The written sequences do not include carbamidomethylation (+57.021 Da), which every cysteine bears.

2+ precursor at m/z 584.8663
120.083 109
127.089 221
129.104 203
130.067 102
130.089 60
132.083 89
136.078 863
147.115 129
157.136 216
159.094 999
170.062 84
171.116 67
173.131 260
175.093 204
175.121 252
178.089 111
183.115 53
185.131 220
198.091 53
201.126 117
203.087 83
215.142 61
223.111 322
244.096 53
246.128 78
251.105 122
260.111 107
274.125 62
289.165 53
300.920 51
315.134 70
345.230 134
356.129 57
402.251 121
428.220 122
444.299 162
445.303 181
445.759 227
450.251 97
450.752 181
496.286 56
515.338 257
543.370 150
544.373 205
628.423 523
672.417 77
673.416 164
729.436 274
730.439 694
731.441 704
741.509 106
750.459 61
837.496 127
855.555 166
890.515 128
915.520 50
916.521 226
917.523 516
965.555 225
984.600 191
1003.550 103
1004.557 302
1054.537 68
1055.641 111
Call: IAENIIILNR, almost certain, 99%
Formula: C52H93N15O15
Monoisotopic mass: 1167.6976 Da
Explained intensity: 19%
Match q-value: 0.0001
Protein: Uncharacterized protein (CNY62_07655, A0A1D2LNY8)
Protein positions: 63-72
Organism: Brochothrix thermosphacta
Observed mass: 1167.718 Da
Peak assignments:
- 157.136: a2
- 175.121: y1
- 185.131: b2
- 289.165: y2
- 402.251: y3
- 428.220: b4
- 515.338: y4
- 628.423: y5
- 741.509: y6
- 855.555: y7
- 984.600: y8
- 1055.641: y9
Probable co-eluting peptide: YSWGEVVAVR (2+, m/z 583.31): b2 251.105, y3 345.230, y4 444.299, y5 543.370, y6 672.417, y7 729.436, y8 915.520

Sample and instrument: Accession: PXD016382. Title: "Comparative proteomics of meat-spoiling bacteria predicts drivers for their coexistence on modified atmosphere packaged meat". Experimental condition: material: bacterial cells; medium: meat simulation medium; time: exponential growth phase. Digestion enzyme: trypsin. The peptide ions were fragmented by HCD; the mass spectrometer was Q Exactive HF-X.